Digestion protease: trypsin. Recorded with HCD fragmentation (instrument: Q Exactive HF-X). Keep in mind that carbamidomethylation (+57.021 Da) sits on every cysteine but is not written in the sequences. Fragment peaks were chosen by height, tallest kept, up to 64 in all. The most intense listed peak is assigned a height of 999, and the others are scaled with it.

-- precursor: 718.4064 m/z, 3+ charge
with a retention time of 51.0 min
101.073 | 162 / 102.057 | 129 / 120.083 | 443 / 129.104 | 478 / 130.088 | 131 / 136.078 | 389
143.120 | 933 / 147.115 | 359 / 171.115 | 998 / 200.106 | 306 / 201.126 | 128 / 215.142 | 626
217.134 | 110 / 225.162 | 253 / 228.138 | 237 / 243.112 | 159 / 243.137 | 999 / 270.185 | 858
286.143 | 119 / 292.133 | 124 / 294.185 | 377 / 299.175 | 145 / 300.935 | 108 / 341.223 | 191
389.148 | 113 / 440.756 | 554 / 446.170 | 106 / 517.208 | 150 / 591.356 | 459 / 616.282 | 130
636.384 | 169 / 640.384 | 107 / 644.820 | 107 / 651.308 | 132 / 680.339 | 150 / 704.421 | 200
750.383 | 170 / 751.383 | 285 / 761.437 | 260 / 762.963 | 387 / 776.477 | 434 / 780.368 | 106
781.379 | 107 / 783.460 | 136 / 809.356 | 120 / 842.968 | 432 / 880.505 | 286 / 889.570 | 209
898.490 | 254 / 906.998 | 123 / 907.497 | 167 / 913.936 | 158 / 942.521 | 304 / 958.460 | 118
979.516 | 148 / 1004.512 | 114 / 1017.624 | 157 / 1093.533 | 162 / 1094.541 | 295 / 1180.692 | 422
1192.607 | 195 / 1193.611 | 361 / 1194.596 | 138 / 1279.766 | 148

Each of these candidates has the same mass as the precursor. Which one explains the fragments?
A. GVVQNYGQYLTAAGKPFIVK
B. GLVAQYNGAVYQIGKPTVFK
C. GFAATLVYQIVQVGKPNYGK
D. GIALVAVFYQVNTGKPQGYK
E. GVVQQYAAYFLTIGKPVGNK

The peptide is GLVAQYNGAVYQIGKPTVFK (B). Counting the matched b and y ions gives 1 for A, 15 for B, 1 for C, 2 for D and 1 for E.

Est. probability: 99%
Fragment ions: 101.073 (Q immonium), 120.083 (F immonium), 129.104 (y1-18), 130.088 (y1-17), 136.078 (Y immonium), 143.120 (a2), 147.115 (y1), 171.115 (b2), 200.106 (internal AQ), 201.126 (internal TV), 228.138 (internal GAV), 243.112 (internal NGA), 270.185 (b3), 292.133 (internal QY), 294.185 (y2), 299.175 (internal VAQ), 341.223 (b4), 591.356 (y5), 640.384 (y11(2+)), 761.437 (y14(2+)), 776.477 (y7), 842.968 (y15(2+)), 889.570 (y8), 898.490 (y16-17(2+)), 906.998 (y16(2+)), 907.497 (y16(2+)+i), 942.521 (y17(2+)), 1017.624 (y9), 1180.692 (y10), 1279.766 (y11)